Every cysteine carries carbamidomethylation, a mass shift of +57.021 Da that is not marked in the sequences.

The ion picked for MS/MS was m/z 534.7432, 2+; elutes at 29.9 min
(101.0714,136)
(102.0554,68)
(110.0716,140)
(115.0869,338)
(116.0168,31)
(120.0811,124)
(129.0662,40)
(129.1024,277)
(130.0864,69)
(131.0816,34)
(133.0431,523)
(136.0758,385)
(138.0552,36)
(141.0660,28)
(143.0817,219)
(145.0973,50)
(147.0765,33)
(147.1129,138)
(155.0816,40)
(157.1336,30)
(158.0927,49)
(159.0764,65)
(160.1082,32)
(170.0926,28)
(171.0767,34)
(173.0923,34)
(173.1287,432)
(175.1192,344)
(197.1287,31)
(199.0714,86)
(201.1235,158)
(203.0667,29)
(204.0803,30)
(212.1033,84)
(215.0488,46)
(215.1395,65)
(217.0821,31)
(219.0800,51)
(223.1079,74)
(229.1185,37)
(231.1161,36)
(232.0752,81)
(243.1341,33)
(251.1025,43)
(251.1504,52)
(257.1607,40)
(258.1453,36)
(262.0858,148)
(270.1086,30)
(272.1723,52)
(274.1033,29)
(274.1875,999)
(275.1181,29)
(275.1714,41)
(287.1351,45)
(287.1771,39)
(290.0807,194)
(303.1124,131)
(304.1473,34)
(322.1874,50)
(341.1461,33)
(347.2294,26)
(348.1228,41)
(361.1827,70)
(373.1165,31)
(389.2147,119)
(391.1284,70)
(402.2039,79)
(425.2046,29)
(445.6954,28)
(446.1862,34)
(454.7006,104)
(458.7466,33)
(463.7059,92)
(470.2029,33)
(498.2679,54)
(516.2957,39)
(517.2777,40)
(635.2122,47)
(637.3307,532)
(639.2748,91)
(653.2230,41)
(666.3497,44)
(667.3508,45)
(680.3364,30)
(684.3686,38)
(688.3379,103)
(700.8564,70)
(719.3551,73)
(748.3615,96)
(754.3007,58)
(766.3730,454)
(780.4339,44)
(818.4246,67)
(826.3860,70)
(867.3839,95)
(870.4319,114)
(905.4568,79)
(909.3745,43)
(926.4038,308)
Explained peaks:
ion	m/z
y2	274.1875
y5	637.3307
immonium C(cam)	133.0431
y6	766.3730
y1	175.1192
a2	115.0869
y7	926.4038
b2	143.0817
b3	303.1124
immonium F	120.0811
y3	389.2147
y7-H2O^2	454.7006
y6-H2O	748.3615
y7^2	463.7059
internal-CET	391.1284
immonium E	102.0554
y1-NH3	158.0927
y7-NH3	909.3745
y2-NH3	257.1607
internal-CET-H2O	373.1165
a3	275.1181
Interpretation: AACETFDVR
Chance of being right: 99%
Modified residues: only the fixed ones; Calculated mass: 1067.4706 Da; Precursor error: +1.2 ppm; From protein: Nitric oxide synthase, inducible (Nos2, P29477); Protein positions: 673-681; Organism: Mus musculus; Observed mass: 1067.472 Da; Residues the ladder does not order: T5-F6
Likely co-fragmented peptide: YSVDQESLK (2+, m/z 534.76): y1 147.1129, b2 251.1025, y3 347.2294, y6 719.3551, y7 818.4246, y8 905.4568

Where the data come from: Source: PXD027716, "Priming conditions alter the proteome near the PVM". Source species: Mus musculus. Protease for the digest: trypsin. The instrument in this experiment was Q Exactive HF; ions were fragmented by HCD.